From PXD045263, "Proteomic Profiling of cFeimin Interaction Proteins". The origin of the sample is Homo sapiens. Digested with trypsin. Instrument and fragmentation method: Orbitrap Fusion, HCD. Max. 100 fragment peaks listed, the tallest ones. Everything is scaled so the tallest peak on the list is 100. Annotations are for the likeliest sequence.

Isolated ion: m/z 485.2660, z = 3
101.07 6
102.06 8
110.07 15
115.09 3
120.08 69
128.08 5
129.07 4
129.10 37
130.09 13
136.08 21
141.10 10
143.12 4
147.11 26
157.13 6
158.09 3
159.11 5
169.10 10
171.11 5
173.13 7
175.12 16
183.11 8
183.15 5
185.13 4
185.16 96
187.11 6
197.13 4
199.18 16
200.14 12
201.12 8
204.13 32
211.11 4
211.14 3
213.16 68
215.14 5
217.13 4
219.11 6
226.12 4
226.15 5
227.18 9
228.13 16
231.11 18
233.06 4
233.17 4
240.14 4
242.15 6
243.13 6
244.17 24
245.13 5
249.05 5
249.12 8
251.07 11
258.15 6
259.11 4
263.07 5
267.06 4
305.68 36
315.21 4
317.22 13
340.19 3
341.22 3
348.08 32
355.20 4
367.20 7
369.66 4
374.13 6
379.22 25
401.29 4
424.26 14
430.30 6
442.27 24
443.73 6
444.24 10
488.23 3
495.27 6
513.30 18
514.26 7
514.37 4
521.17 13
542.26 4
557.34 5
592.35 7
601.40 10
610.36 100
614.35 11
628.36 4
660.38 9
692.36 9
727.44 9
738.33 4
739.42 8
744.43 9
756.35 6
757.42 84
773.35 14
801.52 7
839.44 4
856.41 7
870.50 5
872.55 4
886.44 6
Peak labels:
147.11  y1 +K
244.17  y2 +P
495.27  y4 +HN
773.35  y6 +YD
886.44  y7 +I
228.13  b2 +IN
341.22  b3 +L
129.10  y1-H2O
130.09  y1-NH3
226.15  y2-H2O
211.11  b2-NH3
200.14  a2
110.07  Imm-H
136.08  Imm-Y
Leading candidate: INLNLIYDHNPK [fairly high]
Mods: none; Molecular formula: C66H104N18O19; Calculated mass: 1452.7725 Da; Mass error: +2.5 ppm; Intensity explained: 16%; Taxon: Homo sapiens; Observed mass: 1452.776 Da; Stretches of unproven order: I1-N2, N4-L5, Y7-D8, H9-N10